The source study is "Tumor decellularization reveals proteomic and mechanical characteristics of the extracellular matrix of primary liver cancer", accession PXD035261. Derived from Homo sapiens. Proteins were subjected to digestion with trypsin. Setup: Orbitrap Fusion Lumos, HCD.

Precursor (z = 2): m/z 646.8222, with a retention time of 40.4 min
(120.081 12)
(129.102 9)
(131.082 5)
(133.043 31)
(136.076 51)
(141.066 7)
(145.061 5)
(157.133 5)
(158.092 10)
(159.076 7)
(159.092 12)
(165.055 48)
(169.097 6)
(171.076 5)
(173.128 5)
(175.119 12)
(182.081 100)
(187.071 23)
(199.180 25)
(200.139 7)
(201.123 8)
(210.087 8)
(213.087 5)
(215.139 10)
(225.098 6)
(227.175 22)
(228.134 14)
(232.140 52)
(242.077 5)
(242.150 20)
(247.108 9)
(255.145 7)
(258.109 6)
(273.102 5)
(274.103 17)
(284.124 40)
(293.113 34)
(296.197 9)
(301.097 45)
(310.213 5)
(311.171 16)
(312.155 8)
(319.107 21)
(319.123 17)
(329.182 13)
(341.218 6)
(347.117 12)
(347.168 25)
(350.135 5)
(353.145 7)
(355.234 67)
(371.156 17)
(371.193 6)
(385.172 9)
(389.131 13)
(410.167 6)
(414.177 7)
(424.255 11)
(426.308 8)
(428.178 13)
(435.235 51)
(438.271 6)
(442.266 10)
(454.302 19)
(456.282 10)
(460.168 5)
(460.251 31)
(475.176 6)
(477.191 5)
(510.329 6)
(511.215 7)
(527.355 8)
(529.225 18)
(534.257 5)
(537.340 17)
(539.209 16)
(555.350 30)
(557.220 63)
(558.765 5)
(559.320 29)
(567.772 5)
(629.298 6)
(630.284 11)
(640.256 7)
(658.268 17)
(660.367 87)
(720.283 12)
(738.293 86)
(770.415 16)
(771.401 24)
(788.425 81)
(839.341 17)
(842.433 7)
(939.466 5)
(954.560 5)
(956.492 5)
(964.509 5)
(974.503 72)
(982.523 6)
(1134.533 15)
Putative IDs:
1) LLQVTPADSGEY, almost certain, 99%
Formula: C57H89N13O21; Theoretical neutral mass: 1291.6296 Da; Explained intensity: 40%; Backbone bonds with an ion: 6 of 11; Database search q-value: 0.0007; From protein: Basement membrane-specific heparan sulfate proteoglycan core protein (HSPG2, P98160); Position in protein: 2490-2501; Organism: Homo sapiens; Termini: one end was not made by the enzyme
Interpreted peaks:
- Imm-Y, 136.08
- y1, 182.08
- a2, 199.18
- b2, 227.18
- internal-ADS, 274.10
- internal-PAD, 284.12
- y2-H2O, 293.11
- internal-QVT-H2O, 311.17
- internal-QVT, 329.18
- internal-LQV, 341.22
- y3-H2O, 350.14
- b3, 355.23
- internal-PADS, 371.16
- internal-TPAD, 385.17
- internal-DSGE, 389.13
- a4, 426.31
- internal-PADSG, 428.18
- internal-LQVT, 442.27
- b4, 454.30
- a5, 527.36
- b5-H2O, 537.34
- b5, 555.35
- internal-PADSGE, 557.22
- y7-H2O, 720.28
- y7, 738.29
- y8, 839.34
- b10-H2O, 964.51
- b10, 982.52